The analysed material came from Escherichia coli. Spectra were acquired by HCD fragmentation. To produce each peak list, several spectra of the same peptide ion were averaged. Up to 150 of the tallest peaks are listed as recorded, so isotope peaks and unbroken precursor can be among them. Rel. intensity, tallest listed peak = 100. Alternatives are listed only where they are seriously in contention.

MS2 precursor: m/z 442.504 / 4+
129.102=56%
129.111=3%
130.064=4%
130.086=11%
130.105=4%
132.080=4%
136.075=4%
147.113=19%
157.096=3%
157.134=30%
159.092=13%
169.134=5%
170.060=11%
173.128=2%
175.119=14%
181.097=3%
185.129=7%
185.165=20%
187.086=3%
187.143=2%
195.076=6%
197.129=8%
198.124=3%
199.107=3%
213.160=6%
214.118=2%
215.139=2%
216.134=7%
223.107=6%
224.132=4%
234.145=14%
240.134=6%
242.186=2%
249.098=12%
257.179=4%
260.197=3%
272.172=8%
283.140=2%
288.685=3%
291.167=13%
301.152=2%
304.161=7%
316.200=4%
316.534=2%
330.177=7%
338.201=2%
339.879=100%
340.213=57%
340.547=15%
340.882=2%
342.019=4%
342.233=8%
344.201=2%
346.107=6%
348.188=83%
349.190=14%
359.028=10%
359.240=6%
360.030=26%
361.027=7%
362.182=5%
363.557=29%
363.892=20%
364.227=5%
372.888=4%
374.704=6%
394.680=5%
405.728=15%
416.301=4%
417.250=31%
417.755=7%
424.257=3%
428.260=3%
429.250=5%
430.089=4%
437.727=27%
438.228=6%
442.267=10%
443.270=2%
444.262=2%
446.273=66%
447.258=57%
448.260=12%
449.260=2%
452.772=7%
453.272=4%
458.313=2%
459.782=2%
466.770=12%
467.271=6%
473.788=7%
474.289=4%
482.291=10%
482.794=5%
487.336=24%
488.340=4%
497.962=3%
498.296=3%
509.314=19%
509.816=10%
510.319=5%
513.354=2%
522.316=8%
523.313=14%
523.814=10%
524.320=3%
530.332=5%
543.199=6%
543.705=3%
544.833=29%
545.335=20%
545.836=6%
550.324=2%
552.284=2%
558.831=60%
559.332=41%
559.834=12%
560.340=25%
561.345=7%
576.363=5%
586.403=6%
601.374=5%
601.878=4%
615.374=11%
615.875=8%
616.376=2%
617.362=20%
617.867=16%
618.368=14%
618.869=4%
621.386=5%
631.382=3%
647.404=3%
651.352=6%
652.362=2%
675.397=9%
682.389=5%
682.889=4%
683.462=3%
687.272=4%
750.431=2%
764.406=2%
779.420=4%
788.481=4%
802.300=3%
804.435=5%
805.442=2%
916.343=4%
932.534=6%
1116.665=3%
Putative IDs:
1) ALKEPARPM[Carbamyl]VAIVGGSK, probability 0.90
Modified residues: carbamylation on M9 | Formula: C77H135N23O22S | Theoretical neutral mass: 1765.9873 Da | Cleavages seen: 7 of 16 | Protein match: Phosphoglycerate kinase (pgk, P0A799) | Taxon: Escherichia coli | Stretches of unproven order: A1-L2, K3-V10, A11-I12
Annotation:
348.19	y(4)
447.26	y(5)
129.10	y(1)-H2O
157.13	a(2)
147.11	y(1)
234.15	y(2)
349.19	y(4) isotope
291.17	y(3)
448.26	y(5) isotope
130.09	y(1)-NH3
185.13	b(2)
216.13	y(2)-H2O
330.18	y(4)-H2O
429.25	y(5)-H2O
224.13	y(5)++
631.38	y(7)
424.26	b(4)-H2O
129.11	Imm-R
214.12	internal-VGG
449.26	y(5) 2nd isotope
301.15	internal-VGGS